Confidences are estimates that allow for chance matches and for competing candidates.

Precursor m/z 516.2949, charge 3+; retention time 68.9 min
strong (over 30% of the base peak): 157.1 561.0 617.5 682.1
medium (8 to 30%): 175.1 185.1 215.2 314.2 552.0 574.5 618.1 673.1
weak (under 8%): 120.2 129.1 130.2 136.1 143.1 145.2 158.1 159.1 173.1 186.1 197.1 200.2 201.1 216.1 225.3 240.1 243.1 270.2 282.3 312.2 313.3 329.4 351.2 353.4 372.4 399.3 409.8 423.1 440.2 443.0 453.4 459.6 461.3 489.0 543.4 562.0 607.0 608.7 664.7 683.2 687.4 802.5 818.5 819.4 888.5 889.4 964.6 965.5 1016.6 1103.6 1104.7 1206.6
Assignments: y1 +R (175.1) | y6 (818.5) | y6++ (409.8) | y7++ +S (453.4) | y8++ +A (489.0) | y10++ +SG (561.0) | y11++ +L (617.5) | y12++ +E (682.1) | b2 +AI (185.1) | y3-NH3 (461.3) | y4-NH3 (574.5) | y10-H2O++ (552.0) | y12-H2O++ (673.1) | a2 or y1-H2O (157.1) | b3 or y2-NH3 (314.2) | imm F (120.2)
Sequences that fit:
* AIELSGASNLLFRR 99%
Modifications: none
Molecular formula: C68H115N21O20
Calculated mass: 1545.8627 Da
Error: +0.1 ppm
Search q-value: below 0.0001
Source protein: 2,3,4,5-tetrahydropyridine-2,6-dicarboxylate N-succinyltransferase (dapD, A0R2G5)
Order not shown by the fragments: A1-I2, S5-G6, N9-R13

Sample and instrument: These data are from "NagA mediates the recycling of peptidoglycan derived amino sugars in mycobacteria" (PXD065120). Organism: Mycolicibacterium smegmatis. The sample: material: whole cells; medium: Middlebrook 7H9; time: mid-exponential phase (OD600 0.8); genotype: wild type. Digested with trypsin. Acquisition instrument: Orbitrap Fusion. Fragment tolerance: 0.5 m/z.